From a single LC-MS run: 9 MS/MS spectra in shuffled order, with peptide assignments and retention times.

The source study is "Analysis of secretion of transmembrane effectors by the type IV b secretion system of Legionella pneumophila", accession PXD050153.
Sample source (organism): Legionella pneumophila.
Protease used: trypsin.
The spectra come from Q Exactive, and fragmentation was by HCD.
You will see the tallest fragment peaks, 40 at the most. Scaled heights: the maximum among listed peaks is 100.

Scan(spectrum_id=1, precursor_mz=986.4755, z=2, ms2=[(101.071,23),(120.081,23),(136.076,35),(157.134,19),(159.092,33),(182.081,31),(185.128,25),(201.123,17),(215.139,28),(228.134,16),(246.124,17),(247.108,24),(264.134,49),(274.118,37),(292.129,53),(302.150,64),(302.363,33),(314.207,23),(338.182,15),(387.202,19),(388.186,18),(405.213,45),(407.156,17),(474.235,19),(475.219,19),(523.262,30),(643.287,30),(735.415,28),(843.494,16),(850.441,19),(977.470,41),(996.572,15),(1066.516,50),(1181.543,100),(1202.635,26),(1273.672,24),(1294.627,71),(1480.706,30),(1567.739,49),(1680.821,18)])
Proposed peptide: QYLSWIDSEDLVNAYR (confidence 99%)
Ion assignments: a1 (101.071) | imm(Y) (136.076) | imm(W) (159.092) | int(LS) (201.123) | a2 (264.134) | b2-H2O (274.118) | b2 (292.129) | y2 (338.182) | b3-H2O (387.202) | b3-NH3 (388.186) | b3 (405.213) | b4-H2O (474.235) | b4-NH3 (475.219) | y4 (523.262) | y6 (735.415) | y7 (850.441) | prec-H2O^2+ (977.470) | y9 (1066.516) | y10 (1181.543) | y11 (1294.627) | y12 (1480.706) | y13 (1567.739) | y14 (1680.821)
RT (min): 46.6

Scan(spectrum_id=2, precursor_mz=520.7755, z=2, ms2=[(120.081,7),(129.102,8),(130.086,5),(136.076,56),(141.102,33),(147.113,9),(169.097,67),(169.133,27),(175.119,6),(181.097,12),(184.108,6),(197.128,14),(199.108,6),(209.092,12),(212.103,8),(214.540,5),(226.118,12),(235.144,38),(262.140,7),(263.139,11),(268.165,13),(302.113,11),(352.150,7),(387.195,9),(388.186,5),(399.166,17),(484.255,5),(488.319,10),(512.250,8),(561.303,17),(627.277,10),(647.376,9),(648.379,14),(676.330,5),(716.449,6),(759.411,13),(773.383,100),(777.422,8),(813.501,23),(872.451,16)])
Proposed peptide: APVPDWIDK (confidence 99%)
Ion assignments: y1-H2O (129.102) | y1-NH3 (130.086) | a2 (141.102) | y1 (147.113) | b2 (169.097) | int(PV-CO) (169.133) | int(PV) (197.128) | y2 (262.140) | b3 (268.165) | int(DW) (302.113) | y6^2+ (387.195) | int(PDW) (399.166) | int(PDWI) (512.250) | y4 (561.303) | int(PDWID) (627.277) | y5 (676.330) | y6 (773.383) | y7 (872.451)
RT (min): 28.9

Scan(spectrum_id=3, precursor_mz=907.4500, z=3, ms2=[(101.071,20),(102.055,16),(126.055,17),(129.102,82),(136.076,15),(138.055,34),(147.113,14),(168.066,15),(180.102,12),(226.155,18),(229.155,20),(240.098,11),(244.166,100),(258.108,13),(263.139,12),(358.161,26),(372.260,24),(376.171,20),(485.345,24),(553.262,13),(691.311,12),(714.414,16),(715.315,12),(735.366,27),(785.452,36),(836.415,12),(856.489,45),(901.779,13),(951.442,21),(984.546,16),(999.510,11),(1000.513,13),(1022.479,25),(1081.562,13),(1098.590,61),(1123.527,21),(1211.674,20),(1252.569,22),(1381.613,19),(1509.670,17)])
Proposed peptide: KYTENVTDATEEQINQAANDLKPK (confidence 99%)
Ion assignments: imm(Q) (101.071) | imm(E) (102.055) | y1-H2O (129.102) | imm(Y) (136.076) | y1 (147.113) | y2-H2O (226.155) | int(EQ-H2O) (240.098) | y2 (244.166) | int(EQ) (258.108) | y3 (372.260) | y4 (485.345) | b10-H2O^2+ (553.262) | b12^2+ (691.311) | y6 (714.414) | b6 (735.366) | y7 (785.452) | b7 (836.415) | y8 (856.489) | prec-NH3^3+ (901.779) | b8 (951.442) | y9 (984.546) | b9 (1022.479) | y10-NH3 (1081.562) | y10 (1098.590) | b10 (1123.527) | y11 (1211.674) | b11 (1252.569) | b12 (1381.613) | b13 (1509.670)
RT (min): 32.3

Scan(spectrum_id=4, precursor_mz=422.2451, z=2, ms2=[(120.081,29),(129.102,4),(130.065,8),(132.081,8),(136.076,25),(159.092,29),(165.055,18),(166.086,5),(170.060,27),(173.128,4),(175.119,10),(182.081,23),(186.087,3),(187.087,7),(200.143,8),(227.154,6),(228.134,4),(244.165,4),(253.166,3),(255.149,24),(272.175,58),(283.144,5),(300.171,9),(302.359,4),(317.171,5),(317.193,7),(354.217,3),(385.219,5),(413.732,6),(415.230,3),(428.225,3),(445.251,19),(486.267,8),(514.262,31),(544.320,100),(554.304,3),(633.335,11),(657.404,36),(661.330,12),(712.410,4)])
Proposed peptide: WIVQAAR (confidence 99%)
Ion assignments: imm(W) (159.092) | y1 (175.119) | int(VQ) (228.134) | a2 (272.175) | b2 (300.171) | y3 (317.193) | prec-NH3^2+ (413.732) | y4-NH3 (428.225) | y4 (445.251) | y5 (544.320) | y6 (657.404)
RT (min): 20.9

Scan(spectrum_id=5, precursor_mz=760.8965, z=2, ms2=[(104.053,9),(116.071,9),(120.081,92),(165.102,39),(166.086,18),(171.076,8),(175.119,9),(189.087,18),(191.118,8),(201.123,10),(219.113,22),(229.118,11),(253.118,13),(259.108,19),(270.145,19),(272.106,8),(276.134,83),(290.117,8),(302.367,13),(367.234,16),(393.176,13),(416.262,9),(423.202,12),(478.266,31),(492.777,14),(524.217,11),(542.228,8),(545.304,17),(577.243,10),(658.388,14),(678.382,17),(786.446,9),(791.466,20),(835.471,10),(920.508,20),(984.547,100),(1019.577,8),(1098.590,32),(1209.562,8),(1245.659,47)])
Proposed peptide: FQFNPTQIELQR (confidence 99%)
Ion assignments: imm(F) (120.081) | y1 (175.119) | b2-NH3 (259.108) | b2 (276.134) | y3 (416.262) | b3 (423.202) | y8^2+ (492.777) | y4 (545.304) | y5 (658.388) | y6 (786.446) | y8 (984.547) | y9 (1098.590) | y10 (1245.659)
RT (min): 37.0

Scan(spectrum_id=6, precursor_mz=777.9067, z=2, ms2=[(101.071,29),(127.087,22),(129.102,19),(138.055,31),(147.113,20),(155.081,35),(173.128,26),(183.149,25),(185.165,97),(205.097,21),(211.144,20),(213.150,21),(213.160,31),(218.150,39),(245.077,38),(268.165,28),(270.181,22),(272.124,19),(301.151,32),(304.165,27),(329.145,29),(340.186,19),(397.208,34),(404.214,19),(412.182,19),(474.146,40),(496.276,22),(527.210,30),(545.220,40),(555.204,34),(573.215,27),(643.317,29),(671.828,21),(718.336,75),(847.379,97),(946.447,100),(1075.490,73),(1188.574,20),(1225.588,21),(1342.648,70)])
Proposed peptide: IVGPLEVEGQEADAK (confidence 99%)
Ion assignments: imm(Q) (101.071) | int(GP-CO) (127.087) | y1-H2O (129.102) | y1 (147.113) | int(GP) (155.081) | int(PL-CO) (183.149) | a2 (185.165) | int(PL) (211.144) | b2 (213.160) | y2 (218.150) | int(GPL) (268.165) | b3 (270.181) | int(QEA) (329.145) | int(PLE) (340.186) | int(GPLE) (397.208) | y4 (404.214) | y12^2+ (643.317) | y13^2+ (671.828) | y7 (718.336) | y8 (847.379) | y9 (946.447) | y10 (1075.490) | y11 (1188.574) | y13 (1342.648)
RT (min): 26.3

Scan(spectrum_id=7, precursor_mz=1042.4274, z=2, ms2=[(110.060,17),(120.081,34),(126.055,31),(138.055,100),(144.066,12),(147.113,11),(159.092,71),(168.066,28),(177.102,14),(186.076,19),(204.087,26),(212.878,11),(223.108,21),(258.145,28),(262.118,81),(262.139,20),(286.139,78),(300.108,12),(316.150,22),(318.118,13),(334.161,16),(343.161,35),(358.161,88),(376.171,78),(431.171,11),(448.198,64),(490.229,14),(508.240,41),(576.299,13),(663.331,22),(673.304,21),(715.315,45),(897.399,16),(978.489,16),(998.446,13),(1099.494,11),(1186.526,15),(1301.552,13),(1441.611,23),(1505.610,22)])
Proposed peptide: FNWMGM[Oxidation]DSTTSM[Oxidation]SSNLDK (confidence 98%)
Ion assignments: imm(F) (120.081) | y1 (147.113) | imm(W) (159.092) | b2 (262.118) | y2 (262.139) | int(NLD) (343.161) | b3-NH3 (431.171) | b3 (448.198) | y5 (576.299) | y6 (663.331) | y8 (897.399) | y9 (998.446) | y10 (1099.494) | y11 (1186.526) | y12 (1301.552) | y14-CH4SO (1441.611) | y14 (1505.610)
RT (min): 29.8

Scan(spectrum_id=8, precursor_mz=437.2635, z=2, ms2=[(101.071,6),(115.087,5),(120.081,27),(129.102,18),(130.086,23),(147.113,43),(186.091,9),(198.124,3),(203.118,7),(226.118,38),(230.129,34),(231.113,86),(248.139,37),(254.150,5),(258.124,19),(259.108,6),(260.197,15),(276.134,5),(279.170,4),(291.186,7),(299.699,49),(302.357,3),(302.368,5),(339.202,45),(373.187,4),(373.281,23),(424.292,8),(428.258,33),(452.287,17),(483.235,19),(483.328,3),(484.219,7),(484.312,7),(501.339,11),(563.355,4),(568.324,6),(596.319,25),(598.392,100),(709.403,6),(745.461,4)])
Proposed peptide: QFPQLIK (confidence 99%)
Ion assignments: a1 (101.071) | imm(F) (120.081) | y1-H2O (129.102) | y1-NH3 (130.086) | y1 (147.113) | int(PQ-CO) (198.124) | int(PQ) (226.118) | a2 (248.139) | b2-H2O (258.124) | b2-NH3 (259.108) | y2 (260.197) | b2 (276.134) | y5-NH3^2+ (291.186) | y5^2+ (299.699) | int(PQL) (339.202) | b3 (373.187) | y3 (373.281) | prec-H2O^2+ (428.258) | int(PQLI) (452.287) | b4-H2O (483.235) | y4-H2O (483.328) | b4-NH3 (484.219) | y4-NH3 (484.312) | y4 (501.339) | b5-H2O (596.319) | y5 (598.392) | b6-H2O (709.403) | y6 (745.461)
RT (min): 28.9

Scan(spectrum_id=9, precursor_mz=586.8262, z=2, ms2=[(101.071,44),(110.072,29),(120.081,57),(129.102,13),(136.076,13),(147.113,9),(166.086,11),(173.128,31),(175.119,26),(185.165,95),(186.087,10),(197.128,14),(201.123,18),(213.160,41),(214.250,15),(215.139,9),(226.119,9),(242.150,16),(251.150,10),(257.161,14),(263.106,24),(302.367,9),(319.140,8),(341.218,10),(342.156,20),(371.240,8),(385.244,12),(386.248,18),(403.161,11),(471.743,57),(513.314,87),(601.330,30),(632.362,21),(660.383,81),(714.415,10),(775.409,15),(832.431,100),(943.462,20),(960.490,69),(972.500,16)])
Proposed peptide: VLQGDFPQLR (confidence 99%)
Ion assignments: imm(Q) (101.071) | imm(F) (120.081) | y1 (175.119) | a2 (185.165) | int(QG) (186.087) | b2 (213.160) | int(PQ) (226.119) | int(LQ) (242.150) | b3 (341.218) | y8-H2O^2+ (471.743) | y4 (513.314) | y5 (660.383) | y6 (775.409) | y7 (832.431) | y8-NH3 (943.462) | y8 (960.490)
RT (min): 29.6